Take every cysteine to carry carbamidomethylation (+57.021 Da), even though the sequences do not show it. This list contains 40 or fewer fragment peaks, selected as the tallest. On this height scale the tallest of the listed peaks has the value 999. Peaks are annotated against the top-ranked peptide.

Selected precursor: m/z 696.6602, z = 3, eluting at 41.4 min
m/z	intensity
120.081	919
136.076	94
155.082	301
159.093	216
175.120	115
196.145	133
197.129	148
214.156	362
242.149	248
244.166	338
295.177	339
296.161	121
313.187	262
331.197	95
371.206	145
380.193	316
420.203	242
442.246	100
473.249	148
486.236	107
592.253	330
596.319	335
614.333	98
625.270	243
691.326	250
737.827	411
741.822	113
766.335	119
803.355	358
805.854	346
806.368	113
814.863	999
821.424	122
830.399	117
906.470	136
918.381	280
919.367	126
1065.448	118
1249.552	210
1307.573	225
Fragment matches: y3 +HSK 371.21, y4 +D 486.24, y7 +STE 803.36, y8 +N[+0.9840] 918.38, y9 +F 1065.45, y11 +PS 1249.55, y11 2+ 625.27, y14 2+ +PAG 737.83, y15 2+ +G 766.34, y16 2+ +P 814.86, b2 +QI 242.15, b3 +A 313.19, b6 +FPG 614.33, y16-H2O 2+ 805.85, b3-H2O 295.18, b3-NH3 296.16, b4-H2O 442.25, b6-H2O 596.32, b9-H2O 821.42, a2 214.16, internal PG 155.08, internal PGPAG 380.19, Imm-F 120.08
Leading candidate: QIAFPGPAGPSFN[+0.9840]STEDHSK, probability 99%
Molecular formula: C92H134N24O32; Calculated monoisotopic mass: 2086.9596 Da; Error: -0.4 ppm; Backbone bonds with an ion: 11 of 19; Species: Homo sapiens; Order not fixed by the main ion series: Q1-I2, P7-G9, P10-S11, S14-E16, H18-K20

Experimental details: The biological source of the sample is Homo sapiens. Fragmentation mode: HCD.